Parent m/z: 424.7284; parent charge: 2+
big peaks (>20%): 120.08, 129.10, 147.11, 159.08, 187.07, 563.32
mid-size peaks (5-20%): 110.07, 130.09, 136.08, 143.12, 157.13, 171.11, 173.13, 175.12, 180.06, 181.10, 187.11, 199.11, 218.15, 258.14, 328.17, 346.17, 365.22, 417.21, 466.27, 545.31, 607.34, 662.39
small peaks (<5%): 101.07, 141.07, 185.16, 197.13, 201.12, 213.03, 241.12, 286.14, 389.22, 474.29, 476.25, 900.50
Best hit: DAVPTFAK
Confidence: 0.99
Theoretical neutral mass: 847.4440 Da; Matched intensity: 80%; Cleavages seen: 6 of 7; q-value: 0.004; Protein match: Coactosin-like protein (cotl1, Q6PFT7); Species: Danio rerio; Stretches of unproven order: D1-A2
Matched peaks: y1 at 147.11, y2 at 218.15, y3 at 365.22, y4 at 466.27, y5 at 563.32, y6 at 662.39, b2 at 187.07, b3 at 286.14, y1-H2O at 129.10, y1-NH3 at 130.09, y2-NH3 at 201.12, y5-H2O at 545.31, a2 at 159.08, a3 at 258.14, int(AV-CO) at 143.12, int(AV) at 171.11, int(PT-H2O) at 181.10, int(VP) at 197.13, int(PT) at 199.11, int(PTF-H2O) at 328.17, int(PTF) at 346.17, int(PTFA) at 417.21, imm(F) at 120.08

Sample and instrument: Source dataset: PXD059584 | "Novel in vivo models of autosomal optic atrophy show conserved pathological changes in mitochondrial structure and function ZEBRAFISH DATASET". The material is from Danio rerio. Sample conditions: material: larval heads. Digestion enzyme: trypsin. The spectra were recorded on Q Exactive. Peaks come from MaxQuant's processed lists, in which most multiply charged fragments are given as 1+.